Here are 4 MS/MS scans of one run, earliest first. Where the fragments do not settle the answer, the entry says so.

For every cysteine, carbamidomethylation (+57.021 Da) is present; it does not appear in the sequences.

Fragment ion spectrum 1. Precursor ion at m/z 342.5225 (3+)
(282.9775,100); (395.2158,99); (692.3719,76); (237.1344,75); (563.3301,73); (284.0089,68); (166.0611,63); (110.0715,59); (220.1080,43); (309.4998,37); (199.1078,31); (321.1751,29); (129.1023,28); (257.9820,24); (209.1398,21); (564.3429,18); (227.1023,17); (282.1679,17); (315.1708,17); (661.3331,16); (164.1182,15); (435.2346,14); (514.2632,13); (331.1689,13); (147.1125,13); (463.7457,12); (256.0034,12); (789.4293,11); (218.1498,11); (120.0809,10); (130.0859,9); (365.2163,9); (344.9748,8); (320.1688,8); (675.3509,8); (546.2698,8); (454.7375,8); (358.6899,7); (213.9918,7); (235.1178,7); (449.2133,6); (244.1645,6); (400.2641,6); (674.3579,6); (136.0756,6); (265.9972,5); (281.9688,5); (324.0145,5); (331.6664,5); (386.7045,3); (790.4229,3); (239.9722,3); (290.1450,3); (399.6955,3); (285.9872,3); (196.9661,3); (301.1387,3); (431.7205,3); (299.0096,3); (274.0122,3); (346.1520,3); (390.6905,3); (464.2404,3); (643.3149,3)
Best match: VHPEYRPK
ID confidence: 99%
Explained intensity: 54%; Taxon: Homo sapiens; Precursor neutral mass: 1024.546 Da
Assigned peaks:
110.0715 immonium H
129.1023 y1-H2O+
130.0859 y1-NH3+
136.0756 immonium Y
147.1125 y1+
199.1078 int(PE-CO)
209.1398 a2+
227.1023 int(PE)
235.1178 int(HP)
237.1344 b2+
244.1645 y2+
282.1679 y4++
309.4998 y7+++
320.1688 int(YR)
386.7045 y6-NH3++
395.2158 y6++
400.2641 y3+
449.2133 int(EYR)
454.7375 y7-H2O++
463.7457 y7++
546.2698 int(PEYR)
563.3301 y4+
643.3149 int(PEYRP)
674.3579 y5-H2O+
675.3509 y5-NH3+
692.3719 y5+
789.4293 y6+

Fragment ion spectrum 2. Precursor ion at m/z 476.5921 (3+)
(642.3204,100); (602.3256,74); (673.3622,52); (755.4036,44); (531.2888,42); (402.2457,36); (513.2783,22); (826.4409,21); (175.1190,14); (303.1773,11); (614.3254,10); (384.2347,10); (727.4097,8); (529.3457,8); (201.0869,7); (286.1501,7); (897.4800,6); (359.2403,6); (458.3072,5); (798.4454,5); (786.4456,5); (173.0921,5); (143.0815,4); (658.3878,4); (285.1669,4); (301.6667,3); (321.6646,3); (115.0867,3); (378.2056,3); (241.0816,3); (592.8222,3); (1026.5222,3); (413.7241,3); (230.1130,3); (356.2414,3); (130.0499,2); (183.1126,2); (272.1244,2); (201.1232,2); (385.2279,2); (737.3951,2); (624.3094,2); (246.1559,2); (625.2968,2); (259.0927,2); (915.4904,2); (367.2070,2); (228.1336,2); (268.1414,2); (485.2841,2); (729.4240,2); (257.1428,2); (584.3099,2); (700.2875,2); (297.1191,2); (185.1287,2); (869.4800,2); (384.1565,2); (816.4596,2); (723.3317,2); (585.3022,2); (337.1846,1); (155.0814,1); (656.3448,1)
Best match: RQVEELAAEVQR
ID confidence: 99%
Explained intensity: 91%; Taxon: Homo sapiens; Precursor neutral mass: 1426.754 Da
Assigned peaks:
115.0867 int(AA-CO)
143.0815 int(AA)
173.0921 int(AE-CO)
175.1190 y1+
185.1287 int(LA)
201.0869 int(AE)
228.1336 int(QV)
241.0816 int(EE-H2O)
257.1428 b4++
259.0927 int(EE)
268.1414 b2-NH3+
272.1244 int(AAE)
285.1669 b2+
286.1501 y2-NH3+
301.6667 y5++
303.1773 y2+
321.6646 b5++
337.1846 y6++
356.2414 a3+
367.2070 b3-NH3+
378.2056 b6++
384.2347 b3+
402.2457 y3+
413.7241 b7++
485.2841 a4+
513.2783 b4+
531.2888 y4+
584.3099 y5-H2O+
585.3022 y5-NH3+
602.3256 y5+
614.3254 a5+
624.3094 b5-H2O+
625.2968 b5-NH3+
642.3204 b5+
673.3622 y6+
727.4097 a6+
737.3951 b6-H2O+
755.4036 b6+
786.4456 y7+
798.4454 a7+
826.4409 b7+
869.4800 a8+
897.4800 b8+
915.4904 y8+
1026.5222 b9+

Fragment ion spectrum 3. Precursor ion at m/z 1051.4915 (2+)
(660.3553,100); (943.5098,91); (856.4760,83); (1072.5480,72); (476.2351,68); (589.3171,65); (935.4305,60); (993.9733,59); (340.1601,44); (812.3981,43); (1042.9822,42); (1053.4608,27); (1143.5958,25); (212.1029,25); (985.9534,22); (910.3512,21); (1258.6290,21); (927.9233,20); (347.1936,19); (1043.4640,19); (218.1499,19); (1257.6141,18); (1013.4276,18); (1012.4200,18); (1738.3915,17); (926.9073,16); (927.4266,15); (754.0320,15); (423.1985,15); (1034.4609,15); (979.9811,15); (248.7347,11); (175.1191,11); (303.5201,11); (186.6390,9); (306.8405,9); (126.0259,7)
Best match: ATPN(deam)QTACNAESPVALEEAK
ID confidence: 35%
Alternative assignments: ATPNQ(deam)TACNAESPVALEEAK [35%]; ATPNQTACN(deam)AESPVALEEAK [25%]
Same sequence; the site is what is uncertain.
Taxon: Homo sapiens; Precursor neutral mass: 2100.968 Da
Assigned peaks for the leading candidate:
218.1499 y2+
347.1936 y3+
476.2351 y4+
589.3171 y5+
660.3553 y6+
856.4760 y8+
943.5098 y9+
1012.4200 b10-H2O+
1013.4276 b10-H2O+ isotope
1042.9822 p-NH3++
1072.5480 y10+
1143.5958 y11+

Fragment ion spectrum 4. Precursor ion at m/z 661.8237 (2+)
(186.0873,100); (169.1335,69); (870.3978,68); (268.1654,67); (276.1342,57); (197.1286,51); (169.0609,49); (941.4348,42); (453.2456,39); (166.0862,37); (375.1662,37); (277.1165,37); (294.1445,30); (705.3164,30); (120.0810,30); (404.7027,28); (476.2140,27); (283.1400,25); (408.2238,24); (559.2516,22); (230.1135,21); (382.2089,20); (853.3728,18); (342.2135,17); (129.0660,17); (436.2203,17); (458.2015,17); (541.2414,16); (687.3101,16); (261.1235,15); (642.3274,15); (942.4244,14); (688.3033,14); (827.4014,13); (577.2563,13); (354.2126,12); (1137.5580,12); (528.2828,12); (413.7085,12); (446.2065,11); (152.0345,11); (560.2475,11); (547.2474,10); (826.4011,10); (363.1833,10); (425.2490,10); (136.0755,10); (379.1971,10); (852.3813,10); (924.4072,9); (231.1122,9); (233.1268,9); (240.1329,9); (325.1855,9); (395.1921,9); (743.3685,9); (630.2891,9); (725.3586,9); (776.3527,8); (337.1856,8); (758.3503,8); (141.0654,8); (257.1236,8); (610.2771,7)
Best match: GQPVAPYNTTQF
ID confidence: 99%
Explained intensity: 74%; Precursor neutral mass: 1321.633 Da
Assigned peaks:
120.0810 immonium F
136.0755 immonium Y
166.0862 y1+
169.0609 b2-NH3+
169.1335 int(PV-CO)
186.0873 b2+
197.1286 int(PV)
230.1135 int(TQ)
233.1268 int(PY-CO)
261.1235 int(PY)
268.1654 int(PVA)
276.1342 y2-H2O+
277.1165 y2-NH3+
283.1400 b3+
294.1445 y2+
325.1855 int(QPV)
354.2126 a4+
375.1662 int(PYN)
382.2089 b4+
395.1921 y3+
425.2490 a5+
436.2203 b5-NH3+
446.2065 int(APYN)
453.2456 b5+
476.2140 int(PYNT)
528.2828 int(PVAPY)
610.2771 y5+
642.3274 int(PVAPYN)
705.3164 int(PYNTTQ)
827.4014 b8+
852.3813 y7-H2O+
853.3728 y7-NH3+
870.3978 y7+
924.4072 y8-NH3+
941.4348 y8+
1137.5580 y10+

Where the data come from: In terms of species, the sample is from Homo sapiens. Fragmentation was carried out by HCD.